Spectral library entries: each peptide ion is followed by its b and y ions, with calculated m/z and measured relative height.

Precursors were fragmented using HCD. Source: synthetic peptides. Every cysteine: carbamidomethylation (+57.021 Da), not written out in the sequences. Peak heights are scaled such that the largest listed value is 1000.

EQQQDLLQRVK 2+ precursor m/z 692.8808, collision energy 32
- 147.113 | 198 [y1+]
- 246.181 | 140 [y2+]
- 258.108 | 453 [b2+]
- 378.758 | 47 [y6++]
- 386.167 | 151 [b3+]
- 402.282 | 488 [y3+]
- 436.272 | 35 [y7++]
- 500.301 | 81 [y8++]
- 514.226 | 35 [b4+]
- 530.341 | 756 [y4+]
- 564.330 | 291 [y9++]
- 570.294 | 58 [b9++]
- 628.359 | 140 [y10++]
- 629.253 | 58 [b5+]
- 643.425 | 872 [y5+]
- 742.337 | 47 [b6+]
- 756.509 | 918 [y6+]
- 871.536 | 1000 [y7+]
- 999.595 | 942 [y8+]
- 1127.653 | 779 [y9+]
- 1139.580 | 81 [b9+]
- 1238.649 | 70 [b10+]

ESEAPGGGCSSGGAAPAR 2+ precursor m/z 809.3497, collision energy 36
- 175.119 | 70 [y1+]
- 217.082 | 80 [b2+]
- 343.209 | 200 [y3+]
- 346.124 | 120 [b3+]
- 414.246 | 100 [y4+]
- 485.283 | 30 [y5+]
- 542.305 | 50 [y6+]
- 599.326 | 160 [y7+]
- 601.273 | 760 [y14++]
- 636.791 | 30 [y15++]
- 686.358 | 140 [y8+]
- 773.390 | 260 [y9+]
- 933.421 | 80 [y10+]
- 990.442 | 130 [y11+]
- 1047.464 | 200 [y12+]
- 1104.485 | 400 [y13+]
- 1201.538 | 1000 [y14+]
- 1272.575 | 90 [y15+]

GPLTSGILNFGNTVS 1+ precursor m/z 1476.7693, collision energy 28
- 155.081 | 30 [b2+]
- 268.166 | 100 [b3+]
- 369.213 | 220 [b4+]
- 456.245 | 170 [b5+]
- 477.230 | 70 [y5+]
- 513.267 | 220 [b6+]
- 624.299 | 220 [y6+]
- 626.351 | 730 [b7+]
- 738.342 | 350 [y7+]
- 739.435 | 1000 [b8+]
- 851.426 | 460 [y8+]
- 853.478 | 640 [b9+]
- 964.510 | 140 [y9+]
- 1000.546 | 1000 [b10+]
- 1021.531 | 180 [y10+]
- 1057.568 | 210 [b11+]
- 1108.563 | 160 [y11+]
- 1171.611 | 390 [b12+]
- 1209.611 | 110 [y12+]
- 1272.658 | 380 [b13+]
- 1371.727 | 530 [b14+]

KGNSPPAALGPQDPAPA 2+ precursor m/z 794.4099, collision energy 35
- 187.108 | 1000 [y2+]
- 258.145 | 30 [y3+]
- 355.198 | 70 [y4+]
- 387.199 | 20 [b4+]
- 470.225 | 10 [y5+]
- 484.251 | 10 [b5+]
- 617.315 | 10 [b13++]
- 652.341 | 30 [b7+]
- 723.378 | 70 [b8+]
- 752.357 | 20 [y8+]
- 836.462 | 110 [b9+]
- 893.484 | 60 [b10+]
- 1118.595 | 20 [b12+]
- 1233.622 | 60 [b13+]
- 1401.712 | 20 [b15+]